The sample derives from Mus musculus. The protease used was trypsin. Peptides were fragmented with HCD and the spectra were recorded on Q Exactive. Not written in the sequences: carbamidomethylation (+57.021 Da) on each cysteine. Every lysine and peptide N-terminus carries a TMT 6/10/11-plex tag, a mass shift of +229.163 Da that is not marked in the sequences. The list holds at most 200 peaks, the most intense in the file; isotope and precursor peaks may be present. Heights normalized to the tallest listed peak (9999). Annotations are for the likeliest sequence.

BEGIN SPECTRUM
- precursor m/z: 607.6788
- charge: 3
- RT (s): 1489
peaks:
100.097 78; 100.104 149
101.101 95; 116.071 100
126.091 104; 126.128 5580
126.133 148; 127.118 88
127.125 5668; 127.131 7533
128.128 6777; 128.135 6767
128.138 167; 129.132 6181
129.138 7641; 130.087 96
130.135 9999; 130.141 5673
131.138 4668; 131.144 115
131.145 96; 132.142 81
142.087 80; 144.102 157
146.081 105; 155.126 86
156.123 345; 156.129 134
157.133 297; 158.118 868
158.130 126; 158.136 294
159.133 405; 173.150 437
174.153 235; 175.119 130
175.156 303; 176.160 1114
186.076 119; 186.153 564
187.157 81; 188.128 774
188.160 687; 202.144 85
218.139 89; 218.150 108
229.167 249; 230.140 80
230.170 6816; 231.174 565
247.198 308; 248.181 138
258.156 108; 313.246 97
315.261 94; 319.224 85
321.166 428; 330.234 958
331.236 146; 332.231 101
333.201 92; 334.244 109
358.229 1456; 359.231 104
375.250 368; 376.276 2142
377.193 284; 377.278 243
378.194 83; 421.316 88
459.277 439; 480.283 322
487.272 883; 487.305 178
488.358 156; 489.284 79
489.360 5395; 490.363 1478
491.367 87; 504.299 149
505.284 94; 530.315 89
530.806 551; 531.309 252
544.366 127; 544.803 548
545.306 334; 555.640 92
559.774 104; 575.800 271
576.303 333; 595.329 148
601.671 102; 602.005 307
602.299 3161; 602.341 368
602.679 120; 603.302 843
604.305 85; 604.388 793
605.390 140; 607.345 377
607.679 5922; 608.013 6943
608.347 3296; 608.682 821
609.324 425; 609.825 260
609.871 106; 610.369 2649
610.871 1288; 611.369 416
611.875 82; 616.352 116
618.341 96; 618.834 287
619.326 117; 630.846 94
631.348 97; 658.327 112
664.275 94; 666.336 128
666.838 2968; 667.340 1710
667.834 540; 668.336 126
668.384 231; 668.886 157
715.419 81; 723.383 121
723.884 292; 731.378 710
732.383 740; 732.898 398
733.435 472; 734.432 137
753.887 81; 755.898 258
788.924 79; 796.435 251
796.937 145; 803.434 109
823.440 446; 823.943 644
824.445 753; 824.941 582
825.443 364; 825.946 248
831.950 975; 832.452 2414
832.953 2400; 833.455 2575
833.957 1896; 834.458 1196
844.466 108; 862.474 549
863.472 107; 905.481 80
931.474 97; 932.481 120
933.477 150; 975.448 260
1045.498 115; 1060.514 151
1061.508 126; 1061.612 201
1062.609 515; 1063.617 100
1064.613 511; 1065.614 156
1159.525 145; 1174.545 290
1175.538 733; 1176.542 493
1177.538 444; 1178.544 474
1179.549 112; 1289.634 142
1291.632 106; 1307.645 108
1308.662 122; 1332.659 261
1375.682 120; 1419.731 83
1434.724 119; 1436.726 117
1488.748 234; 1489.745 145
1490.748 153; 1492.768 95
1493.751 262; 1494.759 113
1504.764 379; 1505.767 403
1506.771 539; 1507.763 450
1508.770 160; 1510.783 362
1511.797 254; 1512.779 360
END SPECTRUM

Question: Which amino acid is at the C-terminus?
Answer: It is lysine (K).

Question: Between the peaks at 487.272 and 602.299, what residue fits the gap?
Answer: The difference is 115.027, which corresponds to aspartate (D), residue mass 115.027.

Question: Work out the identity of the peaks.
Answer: 126.128 (tag reporter), 126.133 (tag reporter), 127.118 (tag reporter), 127.125 (tag reporter), 127.131 (tag reporter), 128.128 (tag reporter), 128.135 (tag reporter), 128.138 (tag reporter), 129.132 (tag reporter), 129.138 (tag reporter), 130.135 (tag reporter), 130.141 (tag reporter), 131.138 (tag reporter), 131.144 (tag reporter), 131.145 (tag reporter), 132.142 (tag reporter isotope), 230.170 (whole tag), 231.174 (whole tag isotope), 330.234 (a(1)), 331.236 (a(1) isotope), 358.229 (b(1)), 359.231 (b(1) isotope), 376.276 (y(1)), 377.278 (y(1) isotope), 459.277 (a(2)), 480.283 (b(4)++), 487.272 (b(2)), 487.305 (int(KE)), 489.360 (y(2)), 490.363 (y(2) isotope), 491.367 (y(2) 2nd isotope), 544.803 (b(5)++), 545.306 (b(5)++ isotope), 601.671 (parent-H2O+++), 602.005 (parent-NH3+++), 602.299 (b(3)), 602.341 (parent-NH3+++ isotope), 602.679 (parent-NH3+++ 2nd isotope), 603.302 (b(3) isotope), 604.305 (b(3) 2nd isotope), 604.388 (y(3)), 605.390 (y(3) isotope), 607.679 (parent+++), 608.013 (parent+++ isotope), 608.347 (parent+++ 2nd isotope), 608.682 (parent+++ 3rd isotope), 609.324 (b(6)++), 609.825 (b(6)++ isotope), 610.369 (y(6)++), 610.871 (y(6)++ isotope), 611.369 (y(6)++ 2nd isotope), 611.875 (y(6)++ 3rd isotope), 616.352 (int(KEE)), 658.327 (b(7)-NH3++), 666.838 (b(7)++), 667.340 (b(7)++ isotope), 715.419 (y(4)-H2O), 723.383 (b(8)++), 723.884 (y(8)-NH3++), 731.378 (int(EDKE)), 733.435 (y(4)), 734.432 (y(4) isotope), 844.466 (y(5)-H2O), 862.474 (y(5)), 863.472 (y(5) isotope), 1332.659 (b(7))

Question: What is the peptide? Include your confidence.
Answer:
  QEDKEEDLK 0.99

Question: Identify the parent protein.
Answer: Translation initiation factor eIF2B subunit gamma (Eif2b3, B1AUN2), residues 246 to 254.

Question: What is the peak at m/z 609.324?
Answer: The annotation at m/z 609.324 is b(6)++, which stands for the first 6 residues (QEDKEE), charge 2+.